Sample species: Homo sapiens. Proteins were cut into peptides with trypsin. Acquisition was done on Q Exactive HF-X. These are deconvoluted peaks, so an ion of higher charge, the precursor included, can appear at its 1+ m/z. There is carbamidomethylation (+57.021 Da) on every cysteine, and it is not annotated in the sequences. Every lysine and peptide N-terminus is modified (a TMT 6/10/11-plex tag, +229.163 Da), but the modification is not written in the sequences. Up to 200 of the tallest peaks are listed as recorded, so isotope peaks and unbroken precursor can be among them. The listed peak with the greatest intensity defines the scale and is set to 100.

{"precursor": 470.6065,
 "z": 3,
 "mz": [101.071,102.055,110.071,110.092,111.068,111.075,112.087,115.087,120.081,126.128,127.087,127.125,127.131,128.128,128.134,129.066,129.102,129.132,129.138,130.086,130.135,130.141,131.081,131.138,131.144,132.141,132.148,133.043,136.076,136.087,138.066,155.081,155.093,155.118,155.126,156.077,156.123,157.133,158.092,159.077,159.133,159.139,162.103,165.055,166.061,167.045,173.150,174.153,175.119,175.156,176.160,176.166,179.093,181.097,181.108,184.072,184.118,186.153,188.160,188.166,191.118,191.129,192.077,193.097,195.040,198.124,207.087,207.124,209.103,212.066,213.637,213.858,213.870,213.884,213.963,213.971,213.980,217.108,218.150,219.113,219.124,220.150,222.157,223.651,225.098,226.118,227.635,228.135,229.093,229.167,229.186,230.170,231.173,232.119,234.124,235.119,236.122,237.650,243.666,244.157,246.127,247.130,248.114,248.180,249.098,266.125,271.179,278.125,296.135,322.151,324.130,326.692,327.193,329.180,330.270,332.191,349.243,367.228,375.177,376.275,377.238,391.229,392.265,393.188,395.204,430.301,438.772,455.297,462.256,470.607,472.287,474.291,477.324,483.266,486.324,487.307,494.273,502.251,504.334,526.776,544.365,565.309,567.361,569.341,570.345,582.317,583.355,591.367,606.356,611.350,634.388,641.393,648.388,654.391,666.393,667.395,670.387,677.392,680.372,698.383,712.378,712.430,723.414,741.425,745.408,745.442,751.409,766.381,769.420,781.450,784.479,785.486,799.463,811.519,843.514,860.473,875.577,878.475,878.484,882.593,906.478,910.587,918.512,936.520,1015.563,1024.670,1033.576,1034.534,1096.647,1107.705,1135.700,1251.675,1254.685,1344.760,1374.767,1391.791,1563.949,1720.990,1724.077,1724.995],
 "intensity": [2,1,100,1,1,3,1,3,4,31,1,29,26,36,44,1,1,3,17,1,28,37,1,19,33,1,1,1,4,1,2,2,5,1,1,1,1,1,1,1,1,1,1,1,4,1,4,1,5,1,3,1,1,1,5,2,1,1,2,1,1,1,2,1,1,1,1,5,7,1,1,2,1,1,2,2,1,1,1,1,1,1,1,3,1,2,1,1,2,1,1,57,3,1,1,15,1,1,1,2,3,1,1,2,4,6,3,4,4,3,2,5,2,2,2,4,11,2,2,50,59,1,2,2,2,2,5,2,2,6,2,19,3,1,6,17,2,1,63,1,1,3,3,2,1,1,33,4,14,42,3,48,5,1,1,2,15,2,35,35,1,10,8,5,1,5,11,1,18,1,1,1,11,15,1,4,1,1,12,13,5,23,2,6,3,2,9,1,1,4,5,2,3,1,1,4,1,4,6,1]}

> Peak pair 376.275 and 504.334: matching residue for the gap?
Measured gap 128.059 versus residue mass 128.059: a match to glutamine (Q).

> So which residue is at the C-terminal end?
Lysine [K].

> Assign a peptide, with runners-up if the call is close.
FPHSAHQK (99%)

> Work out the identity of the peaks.
101.071 [Q immonium], 110.071 [H immonium], 111.075 [H immonium M+1], 120.081 [F immonium], 126.128 [tag reporter], 127.125 [tag reporter], 127.131 [tag reporter], 128.128 [tag reporter], 128.134 [tag reporter], 129.132 [tag reporter], 129.138 [tag reporter], 130.135 [tag reporter], 130.141 [tag reporter], 131.081 [int(SA-CO)], 131.138 [tag reporter], 131.144 [tag reporter], 132.141 [tag reporter M+1], 132.148 [tag reporter M+1], 159.077 [int(SA)], 181.108 [int(AH-CO)], 207.087 [int(HS-H2O)], 207.124 [int(PH-CO)], 209.103 [int(AH)], 225.098 [int(HS)], 230.170 [intact tag], 231.173 [intact tag M+1], 235.119 [int(PH)], 236.122 [int(PH) M+1], 244.157 [y2-NH3^2], 266.125 [int(HQ)], 278.125 [int(HSA-H2O)], 296.135 [int(HSA)], 322.151 [int(PHS)], 349.243 [a1], 376.275 [y1], 377.238 [b1], 391.229 [y5-H2O^2], 393.188 [int(PHSA)], 470.607 [precursor^3], 474.291 [b2], 486.324 [y2-H2O], 487.307 [y2-NH3], 504.334 [y2], 583.355 [a3], 611.350 [b3], 641.393 [y3], 670.387 [a4], 680.372 [b4-H2O], 698.383 [b4], 712.430 [y4], 741.425 [a5], 751.409 [b5-H2O], 769.420 [b5], 781.450 [y5-H2O], 799.463 [y5], 878.484 [a6], 906.478 [b6], 918.512 [y6-H2O], 936.520 [y6], 1015.563 [y7-H2O], 1033.576 [y7], 1034.534 [b7]

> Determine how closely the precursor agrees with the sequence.
The mass error is -0.3 ppm, as the calculated m/z is 470.6066.

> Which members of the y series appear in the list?
y1, y2, y3, y4, y5, y6 and y7.

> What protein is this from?
Large ribosomal subunit protein eL14 (RPL14, P50914), residues 64 to 71.